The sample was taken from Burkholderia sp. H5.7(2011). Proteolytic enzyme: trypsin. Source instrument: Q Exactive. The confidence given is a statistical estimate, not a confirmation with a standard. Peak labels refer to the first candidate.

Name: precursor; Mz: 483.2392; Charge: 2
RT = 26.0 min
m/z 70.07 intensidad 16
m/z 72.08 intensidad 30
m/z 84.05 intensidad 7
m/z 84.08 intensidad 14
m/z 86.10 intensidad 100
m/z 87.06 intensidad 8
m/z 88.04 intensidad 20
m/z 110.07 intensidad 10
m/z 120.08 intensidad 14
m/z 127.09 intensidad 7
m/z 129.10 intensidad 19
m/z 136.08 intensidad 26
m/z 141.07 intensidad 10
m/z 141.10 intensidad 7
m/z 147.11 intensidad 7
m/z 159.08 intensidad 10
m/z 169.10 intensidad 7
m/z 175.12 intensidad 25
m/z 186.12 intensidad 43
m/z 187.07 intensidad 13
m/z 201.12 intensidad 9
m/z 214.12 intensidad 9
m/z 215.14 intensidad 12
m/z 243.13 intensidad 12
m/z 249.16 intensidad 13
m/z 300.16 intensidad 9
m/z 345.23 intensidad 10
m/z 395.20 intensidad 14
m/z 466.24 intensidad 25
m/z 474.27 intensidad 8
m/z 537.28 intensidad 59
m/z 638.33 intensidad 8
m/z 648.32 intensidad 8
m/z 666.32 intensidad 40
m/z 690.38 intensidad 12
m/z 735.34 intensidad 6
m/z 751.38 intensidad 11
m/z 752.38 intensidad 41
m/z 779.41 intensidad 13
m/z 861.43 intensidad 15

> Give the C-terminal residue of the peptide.
Arginine, symbol R.

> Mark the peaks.
86.10  L/I immonium
537.28  y5
666.32  y6
136.08  Y immonium
466.24  y4
175.12  y1
88.04  D immonium
395.20  y3
187.07  b2
779.41  y7
215.14  int(LE-CO)
243.13  int(LE)
159.08  a2
300.16  b3
648.32  y6-H2O
84.05  E-H2O immonium

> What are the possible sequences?
ADLEAAGYR (prob. 99%)

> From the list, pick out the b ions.
b2 and b3.

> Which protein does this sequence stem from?
Exodeoxyribonuclease III (VL15_23215, A0A0J5ZLA6, Burkholderia cepacia), residues 45 to 53; it is shared, with other genes numbering 10.